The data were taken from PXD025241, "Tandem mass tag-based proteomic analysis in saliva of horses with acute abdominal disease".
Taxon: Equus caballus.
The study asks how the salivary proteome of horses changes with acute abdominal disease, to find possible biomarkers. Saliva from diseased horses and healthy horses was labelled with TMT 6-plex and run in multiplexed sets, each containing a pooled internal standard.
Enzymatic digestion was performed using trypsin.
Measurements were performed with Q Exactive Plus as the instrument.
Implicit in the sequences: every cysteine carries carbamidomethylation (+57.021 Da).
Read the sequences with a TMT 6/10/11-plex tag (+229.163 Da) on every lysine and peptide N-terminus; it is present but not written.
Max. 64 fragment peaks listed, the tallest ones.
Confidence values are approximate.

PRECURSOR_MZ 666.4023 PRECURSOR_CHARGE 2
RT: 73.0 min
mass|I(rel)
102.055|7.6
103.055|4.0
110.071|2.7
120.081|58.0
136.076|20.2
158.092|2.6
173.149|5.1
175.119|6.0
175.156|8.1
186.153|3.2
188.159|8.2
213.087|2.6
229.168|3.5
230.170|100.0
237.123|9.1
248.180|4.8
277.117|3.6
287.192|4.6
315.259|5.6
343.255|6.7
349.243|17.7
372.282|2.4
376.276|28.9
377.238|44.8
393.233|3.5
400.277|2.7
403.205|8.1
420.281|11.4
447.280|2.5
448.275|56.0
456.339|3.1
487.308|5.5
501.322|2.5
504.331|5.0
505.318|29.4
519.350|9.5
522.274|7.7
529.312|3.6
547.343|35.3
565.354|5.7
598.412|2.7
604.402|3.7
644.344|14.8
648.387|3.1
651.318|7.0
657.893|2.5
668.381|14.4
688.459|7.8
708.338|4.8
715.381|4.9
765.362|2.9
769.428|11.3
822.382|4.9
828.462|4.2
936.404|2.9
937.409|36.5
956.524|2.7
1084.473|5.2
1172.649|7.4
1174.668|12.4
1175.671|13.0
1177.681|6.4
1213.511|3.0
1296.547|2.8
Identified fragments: y1 +K (376.28) | y2 +Q (504.33) | y4 +AL (688.46) | b1 +G (287.19) | b2 +L (400.28) | b3 +E (529.31) | b4 +D (644.34) | b5 +A (715.38) | b6 +L (828.46) | b7 +Q (956.52) | y2-NH3 (487.31) | y5-H2O++ (393.23) | a2 (372.28) | a3 (501.32) | parent-NH3++ (657.89) | immonium E (102.06) | cleaved tag (230.17)
Possible peptides: {"GLEDALQK": "fairly high"}
Modifications: only the fixed ones; Theoretical neutral mass: 1330.7862 Da; Mass error: +2.9 ppm; Backbone bonds with an ion: 7 of 7; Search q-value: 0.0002; Precursor neutral mass: 1330.790 Da; Cleavage: one end was not made by the enzyme; Order not shown by the fragments: none